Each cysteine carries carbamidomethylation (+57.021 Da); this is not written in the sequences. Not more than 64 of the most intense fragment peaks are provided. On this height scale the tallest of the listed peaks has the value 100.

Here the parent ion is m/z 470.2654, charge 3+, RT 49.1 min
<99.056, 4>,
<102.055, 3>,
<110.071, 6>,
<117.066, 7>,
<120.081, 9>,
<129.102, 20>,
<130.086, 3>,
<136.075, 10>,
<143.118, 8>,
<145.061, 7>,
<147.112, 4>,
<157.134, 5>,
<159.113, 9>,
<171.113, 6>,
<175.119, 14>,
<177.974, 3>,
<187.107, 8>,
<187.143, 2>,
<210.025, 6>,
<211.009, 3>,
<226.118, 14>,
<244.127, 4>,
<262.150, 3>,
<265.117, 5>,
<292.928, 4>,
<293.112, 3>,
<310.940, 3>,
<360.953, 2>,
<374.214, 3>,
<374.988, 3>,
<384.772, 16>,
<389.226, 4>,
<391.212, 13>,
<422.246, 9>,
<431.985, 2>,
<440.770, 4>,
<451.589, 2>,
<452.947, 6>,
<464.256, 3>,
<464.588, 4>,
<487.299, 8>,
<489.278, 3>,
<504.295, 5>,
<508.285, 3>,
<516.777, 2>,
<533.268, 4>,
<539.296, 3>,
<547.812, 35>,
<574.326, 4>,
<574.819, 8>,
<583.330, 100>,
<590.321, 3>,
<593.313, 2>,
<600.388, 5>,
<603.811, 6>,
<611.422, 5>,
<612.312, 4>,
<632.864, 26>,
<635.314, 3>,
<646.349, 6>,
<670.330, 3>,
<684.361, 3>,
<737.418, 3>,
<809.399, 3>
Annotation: H immonium = 110.071 | a2 = 117.066 | int VA-CO = 143.118 | b2 = 145.061 | int SV-CO = 159.113 | int VA = 171.113 | y1 = 175.119 | int SV = 187.107 | b3-H2O = 226.118 | b3 = 244.127 | y3 = 374.214 | y10 3+ = 389.226 | y11 3+ = 422.246 | precursor-H2O 3+ = 464.256 | precursor-NH3 3+ = 464.588 | y4 = 487.299 | y8 2+ = 504.295 | y9-NH3 2+ = 539.296 | y9 2+ = 547.812 | y10-H2O 2+ = 574.326 | y10-NH3 2+ = 574.819 | y10 2+ = 583.330 | y11 2+ = 632.864 | b8 = 809.399
Sequence: GSVASNRHLLQAR
Reliability: confident
PTMs: none | Cleavages seen: 8 of 12 | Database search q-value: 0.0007 | Organism: Homo sapiens

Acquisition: Species listed for the study: Homo sapiens and Mus musculus. Digested with trypsin. Acquisition instrument: Q Exactive.